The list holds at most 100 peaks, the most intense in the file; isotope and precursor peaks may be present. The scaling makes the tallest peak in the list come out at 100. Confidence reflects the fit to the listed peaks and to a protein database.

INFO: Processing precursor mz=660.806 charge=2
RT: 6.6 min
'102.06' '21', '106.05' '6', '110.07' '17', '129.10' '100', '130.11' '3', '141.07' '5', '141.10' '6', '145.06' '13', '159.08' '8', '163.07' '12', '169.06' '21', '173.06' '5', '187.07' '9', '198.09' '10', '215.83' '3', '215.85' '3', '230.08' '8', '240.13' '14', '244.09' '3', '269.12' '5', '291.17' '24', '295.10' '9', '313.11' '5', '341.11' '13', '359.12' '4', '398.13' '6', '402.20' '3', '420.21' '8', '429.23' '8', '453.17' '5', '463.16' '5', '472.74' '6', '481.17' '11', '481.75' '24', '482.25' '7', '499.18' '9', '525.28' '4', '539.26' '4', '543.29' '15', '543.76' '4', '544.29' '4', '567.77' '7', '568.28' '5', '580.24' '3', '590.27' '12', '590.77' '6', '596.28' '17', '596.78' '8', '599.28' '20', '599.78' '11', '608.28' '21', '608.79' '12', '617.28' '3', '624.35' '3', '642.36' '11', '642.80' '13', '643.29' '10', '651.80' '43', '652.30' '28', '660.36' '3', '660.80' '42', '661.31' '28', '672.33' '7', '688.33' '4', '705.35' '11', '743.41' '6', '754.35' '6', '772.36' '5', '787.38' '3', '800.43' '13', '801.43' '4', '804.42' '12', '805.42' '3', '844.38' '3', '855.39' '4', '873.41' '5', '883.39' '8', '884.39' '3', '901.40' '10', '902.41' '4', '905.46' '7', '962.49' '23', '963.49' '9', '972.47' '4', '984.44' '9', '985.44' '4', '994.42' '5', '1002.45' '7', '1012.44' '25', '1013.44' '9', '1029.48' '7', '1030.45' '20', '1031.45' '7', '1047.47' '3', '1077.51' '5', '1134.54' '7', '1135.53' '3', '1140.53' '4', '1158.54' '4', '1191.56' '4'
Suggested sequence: EGGDGTVREEKGS
Certainty: 99%
Lower-ranked matches: -
Chemical formula: C51H85N17O24; Intensity explained: 66%; Bonds covered: 12 of 12; Source protein: Uncharacterized protein (HERILL_LOCUS137, A0A7R8YL45); Position in protein: 47-59; Taxon: Hermetia illucens; Neutral mass: 1319.597 Da
Peak labels: 651.80 = parent-H2O++, 660.80 = parent++, 661.31 = parent++ M+1, 652.30 = parent-H2O++ M+1, 1012.44 = b10-H2O, 481.75 = y9++, 291.17 = y3, 962.49 = y9, 102.06 = a1, 169.06 = b2-H2O, 608.28 = b12++, 1030.45 = b10, 599.28 = b12-H2O++, 596.28 = y12++, 543.29 = internal REEK, 341.11 = b4-H2O, 145.06 = y2-H2O, 804.42 = y7, 608.79 = b12++ M+1, 163.07 = y2, 705.35 = y6, 599.78 = b12-H2O++ M+1, 901.40 = b9, 1013.44 = b10-H2O M+1, 963.49 = y9 M+1, 187.07 = b2, 499.18 = b6-H2O, 883.39 = b9-H2O, 159.08 = a2, 230.08 = internal GGD, 420.21 = y4, 596.78 = y12++ M+1, 1002.45 = a10, 567.77 = y11++, 482.25 = y9++ M+1, 1031.45 = b10 M+1, 1134.54 = y11, 905.46 = y8, 106.05 = y1, 398.13 = b5-H2O, 472.74 = y9-H2O++, 754.35 = b8-H2O, 873.41 = a9, 772.36 = b8, 173.06 = internal GD, 568.28 = y11++ M+1, 1077.51 = y10, 544.29 = internal REEK M+1, 1191.56 = y12, 359.12 = b4, 902.41 = b9 M+1, 688.33 = y6-NH3, 539.26 = y10++, 1140.53 = b11-H2O, 1158.54 = b11, 884.39 = b9-H2O M+1, 402.20 = y4-H2O, 244.09 = b3, 805.42 = y7 M+1

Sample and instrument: The sample was obtained from Hermetia illucens. Digestion: none; peptides measured without protease treatment. The instrument in this experiment was Q Exactive HF-X; ions were fragmented by HCD.